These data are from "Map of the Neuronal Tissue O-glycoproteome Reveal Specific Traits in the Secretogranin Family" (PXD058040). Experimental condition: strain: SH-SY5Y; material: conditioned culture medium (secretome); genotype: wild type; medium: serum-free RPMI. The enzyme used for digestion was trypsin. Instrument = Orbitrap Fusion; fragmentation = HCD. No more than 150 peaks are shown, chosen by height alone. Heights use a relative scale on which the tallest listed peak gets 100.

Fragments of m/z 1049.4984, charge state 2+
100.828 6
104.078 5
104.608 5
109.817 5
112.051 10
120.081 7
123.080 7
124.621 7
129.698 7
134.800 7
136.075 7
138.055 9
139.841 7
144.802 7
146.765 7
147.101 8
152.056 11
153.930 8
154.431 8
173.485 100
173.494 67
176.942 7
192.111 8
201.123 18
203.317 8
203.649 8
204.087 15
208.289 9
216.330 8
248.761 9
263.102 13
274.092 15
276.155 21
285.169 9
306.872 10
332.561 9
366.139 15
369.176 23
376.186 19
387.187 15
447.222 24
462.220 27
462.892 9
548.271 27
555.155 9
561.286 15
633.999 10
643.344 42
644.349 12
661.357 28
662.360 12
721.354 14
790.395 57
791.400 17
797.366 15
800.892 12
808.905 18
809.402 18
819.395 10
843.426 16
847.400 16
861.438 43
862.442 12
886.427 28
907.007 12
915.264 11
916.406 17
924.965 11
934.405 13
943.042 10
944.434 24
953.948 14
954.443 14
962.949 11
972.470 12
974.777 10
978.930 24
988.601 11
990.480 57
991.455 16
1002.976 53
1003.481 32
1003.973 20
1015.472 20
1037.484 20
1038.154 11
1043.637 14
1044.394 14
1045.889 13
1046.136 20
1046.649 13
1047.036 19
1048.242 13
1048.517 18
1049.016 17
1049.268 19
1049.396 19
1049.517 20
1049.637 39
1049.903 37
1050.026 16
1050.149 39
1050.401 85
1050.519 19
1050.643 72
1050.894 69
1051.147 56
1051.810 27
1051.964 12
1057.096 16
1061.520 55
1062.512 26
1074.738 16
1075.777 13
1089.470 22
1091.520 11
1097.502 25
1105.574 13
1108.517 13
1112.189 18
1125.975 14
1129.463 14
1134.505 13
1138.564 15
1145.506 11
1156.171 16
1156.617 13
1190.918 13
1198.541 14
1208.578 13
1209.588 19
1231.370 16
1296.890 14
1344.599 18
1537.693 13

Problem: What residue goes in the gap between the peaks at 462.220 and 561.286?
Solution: They sit 99.066 apart, and that matches valine (V) (residue mass 99.068).

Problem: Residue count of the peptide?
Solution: 20 amino acid residues.

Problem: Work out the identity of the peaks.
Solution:
y3 +TVG	276.155
y5 +GE	462.220
y6 +V	561.286
y10	1037.484
y11 +A	1108.517
b2 +DF	263.102
b3 +I	376.186
b4 +A	447.222
b5 +T	548.271
b6 +L	661.357
b7 +E	790.395
b8 +A	861.438
b9 +E	990.480
b10 +A	1061.520
b11 +F	1208.578
b14 +DDV	1537.693
y4-18	387.187
b6-18	643.344
b8-18	843.426
b9-18	972.470
F immonium	120.081
b6-18 M+1	644.349
b6 M+1	662.360
b7 M+1	791.400
b8 M+1	862.442
b11 M+1	1209.588

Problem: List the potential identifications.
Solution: DFIATLEAEAFDDVVGETVG
Posterior probability: 0.99

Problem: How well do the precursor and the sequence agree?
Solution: Taking 1049.4968 as the calculated m/z, the error equals +1.5 ppm.

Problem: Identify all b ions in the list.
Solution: b2, b3, b4, b5, b6, b7, b8, b9, b10, b11 and b14.

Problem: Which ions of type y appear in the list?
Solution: y3, y5, y6, y10 and y11.